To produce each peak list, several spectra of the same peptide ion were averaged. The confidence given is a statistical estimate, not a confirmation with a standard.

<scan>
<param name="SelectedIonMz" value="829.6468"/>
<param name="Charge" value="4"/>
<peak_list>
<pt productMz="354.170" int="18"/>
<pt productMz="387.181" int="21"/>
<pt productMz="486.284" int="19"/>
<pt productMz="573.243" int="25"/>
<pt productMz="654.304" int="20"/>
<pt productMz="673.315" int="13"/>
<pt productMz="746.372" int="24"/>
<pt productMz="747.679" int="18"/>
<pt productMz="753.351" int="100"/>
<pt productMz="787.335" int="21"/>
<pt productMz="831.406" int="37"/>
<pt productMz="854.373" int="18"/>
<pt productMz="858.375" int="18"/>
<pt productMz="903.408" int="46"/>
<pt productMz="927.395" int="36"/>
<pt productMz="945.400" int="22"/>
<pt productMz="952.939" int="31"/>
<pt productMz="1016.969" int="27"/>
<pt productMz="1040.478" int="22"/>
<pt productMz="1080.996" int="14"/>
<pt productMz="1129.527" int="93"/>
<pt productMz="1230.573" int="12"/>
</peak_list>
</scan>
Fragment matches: 903.408 [y15++], 952.939 [y16++ +V], 1016.969 [y17++ +Q], 1080.996 [y18++ +Q], 1129.527 [y19++ +P], 753.351 [y19+++], 387.181 [b4], 573.243 [b6 +AD], 787.335 [b8 +VD], 858.375 [b9 +A], 945.400 [b10 +S], 654.304 [b7-H2O], 927.395 [b10-H2O], 1040.478 [b11-H2O], 354.170 [int(PQQ)]
Likeliest peptide: SVAEADVDASLPQQVFEDVHVHTYTAEETK
Confidence: 90%
Formula: C144H219N37O53 | Share of listed intensity explained: 78% | Cleavages seen: 10 of 29 | Residues whose order the peaks leave open: S1-E4, A5-D6, V7-D8, F16-K30

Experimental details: Species of origin: Zea mays. Precursor fragmentation: CID.